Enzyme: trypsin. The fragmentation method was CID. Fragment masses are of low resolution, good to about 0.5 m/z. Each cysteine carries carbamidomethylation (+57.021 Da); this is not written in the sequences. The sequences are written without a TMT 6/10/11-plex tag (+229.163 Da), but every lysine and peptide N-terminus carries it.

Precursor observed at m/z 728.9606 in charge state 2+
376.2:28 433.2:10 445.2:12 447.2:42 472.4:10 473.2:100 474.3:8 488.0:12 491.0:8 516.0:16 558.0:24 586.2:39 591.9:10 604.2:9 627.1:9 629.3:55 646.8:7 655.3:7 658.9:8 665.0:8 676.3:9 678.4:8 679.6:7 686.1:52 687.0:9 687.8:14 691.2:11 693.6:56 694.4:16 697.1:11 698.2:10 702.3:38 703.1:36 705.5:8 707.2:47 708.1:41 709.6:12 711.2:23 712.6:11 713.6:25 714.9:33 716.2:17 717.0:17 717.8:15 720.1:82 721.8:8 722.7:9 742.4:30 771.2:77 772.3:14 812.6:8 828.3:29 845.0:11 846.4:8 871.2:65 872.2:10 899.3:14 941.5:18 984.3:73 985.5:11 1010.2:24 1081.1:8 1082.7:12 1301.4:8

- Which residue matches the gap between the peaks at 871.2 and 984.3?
  It works out to 113.1, which fits leucine or isoleucine (L/I) (residue mass 113.1).

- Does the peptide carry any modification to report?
  Nope.

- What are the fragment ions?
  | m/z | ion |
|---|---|
| 376.2 | y1 +K |
| 473.2 | y2 +P |
| 586.2 | y3 +I |
| 828.3 | y5 +LE |
| 941.5 | y6 +I |
| 445.2 | b2 +SQ |
| 516.0 | b3 +A |
| 629.3 | b4 +I |
| 742.4 | b5 +L |
| 871.2 | b6 +E |
| 984.3 | b7 +I |
| 488.0 | a3 |
| 720.1 | precursor-H2O++ |
| 474.3 | y2 13C |
| 872.2 | b6 13C |

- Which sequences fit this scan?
  1. SQAILEIPK: 99%

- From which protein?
  Contactin-6 (Cntn6, Q9JMB8), residues 278 to 286.

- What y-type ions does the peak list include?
  y1, y2, y3, y5 and y6.